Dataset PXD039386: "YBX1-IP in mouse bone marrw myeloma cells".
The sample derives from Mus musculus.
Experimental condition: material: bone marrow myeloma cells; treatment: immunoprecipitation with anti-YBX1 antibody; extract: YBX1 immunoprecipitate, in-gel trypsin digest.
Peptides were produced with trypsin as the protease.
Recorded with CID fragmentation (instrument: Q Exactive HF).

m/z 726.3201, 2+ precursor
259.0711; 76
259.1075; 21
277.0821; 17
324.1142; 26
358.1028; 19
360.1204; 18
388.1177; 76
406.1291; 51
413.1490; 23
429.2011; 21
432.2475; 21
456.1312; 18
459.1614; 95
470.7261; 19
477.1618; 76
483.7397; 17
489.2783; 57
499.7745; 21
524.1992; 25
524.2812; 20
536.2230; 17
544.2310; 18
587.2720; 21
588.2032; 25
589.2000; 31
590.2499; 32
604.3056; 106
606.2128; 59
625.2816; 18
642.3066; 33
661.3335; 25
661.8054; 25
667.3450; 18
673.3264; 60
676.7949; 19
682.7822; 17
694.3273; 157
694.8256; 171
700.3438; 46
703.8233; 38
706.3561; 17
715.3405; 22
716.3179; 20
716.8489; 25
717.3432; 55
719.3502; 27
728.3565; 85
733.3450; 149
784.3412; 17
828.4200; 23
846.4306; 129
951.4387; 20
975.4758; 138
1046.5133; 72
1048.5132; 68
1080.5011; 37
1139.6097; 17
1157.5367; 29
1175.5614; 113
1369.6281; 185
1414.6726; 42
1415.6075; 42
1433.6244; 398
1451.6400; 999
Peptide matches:
1) EM[+15.9949]EAELEDE[+57.0215]RK (toss-up)
2) EM[+15.9949]EAELEDERK[+57.0215] (long shot)
The doubt is over which residue is modified.
Observed mass: 1450.626 Da
Fragment matches, taking the likeliest candidate: b2-H2O 259.0711; b2 277.0821; b3-H2O 388.1177; b3 406.1291; b4-H2O 459.1614; b4 477.1618; y3 489.2783; y4-NH3 587.2720; b5-H2O 588.2032; y4 604.3056; b5 606.2128; y10++ 661.8054; y5-H2O 715.3405; y5-NH3 716.3179; y5 733.3450; b7-CH4SO 784.3412; y6-H2O 828.4200; y6 846.4306; y7 975.4758; y8 1046.5133; y9-H2O 1157.5367; y9 1175.5614; prec 1451.6400